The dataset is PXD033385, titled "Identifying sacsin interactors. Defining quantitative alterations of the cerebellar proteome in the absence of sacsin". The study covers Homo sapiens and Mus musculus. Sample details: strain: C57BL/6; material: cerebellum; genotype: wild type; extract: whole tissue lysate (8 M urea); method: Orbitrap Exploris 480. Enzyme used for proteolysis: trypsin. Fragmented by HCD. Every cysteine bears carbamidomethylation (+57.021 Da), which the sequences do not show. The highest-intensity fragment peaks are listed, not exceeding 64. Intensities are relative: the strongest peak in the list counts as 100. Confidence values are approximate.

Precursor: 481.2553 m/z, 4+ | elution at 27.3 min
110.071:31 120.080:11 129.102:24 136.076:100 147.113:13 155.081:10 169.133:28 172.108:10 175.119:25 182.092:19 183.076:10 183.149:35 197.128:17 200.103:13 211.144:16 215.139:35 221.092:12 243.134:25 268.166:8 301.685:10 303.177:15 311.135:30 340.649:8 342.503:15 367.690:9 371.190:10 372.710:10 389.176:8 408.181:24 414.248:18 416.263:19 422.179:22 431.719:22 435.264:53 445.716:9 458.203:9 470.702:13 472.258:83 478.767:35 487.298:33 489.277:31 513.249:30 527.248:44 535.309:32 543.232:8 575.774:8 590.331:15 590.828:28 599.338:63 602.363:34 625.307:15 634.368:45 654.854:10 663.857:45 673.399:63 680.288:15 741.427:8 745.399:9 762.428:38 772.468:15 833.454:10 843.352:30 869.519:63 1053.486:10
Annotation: 110.07 (Imm-H), 129.10 (y1-H2O), 136.08 (Imm-Y), 147.11 (y1), 169.13 (int. PV-CO), 172.11 (y3-NH3 2+), 183.15 (int. PL-CO), 197.13 (int. PV), 211.14 (int. PL), 215.14 (int. LE-CO), 221.09 (b2), 243.13 (int. LE), 268.17 (int. PVA), 301.69 (y5 2+), 422.18 (b7 2+), 435.26 (y8 2+), 470.70 (b8 2+), 489.28 (y4), 527.25 (b9 2+), 543.23 (b5), 575.77 (b10 2+), 602.36 (y5), 625.31 (b11 2+), 673.40 (y6), 772.47 (y7), 843.35 (b7), 869.52 (y8), 1053.49 (b9)
Call: YGAHNYHPLPVALERGK (95%)
PTMs: none | Chemical formula: C88H132N26O23 | Matched intensity: 49% | Precursor neutral mass: 1920.992 Da | Residues the ladder does not order: Y1-G2, A3-N5, Y6-H7, E14-G16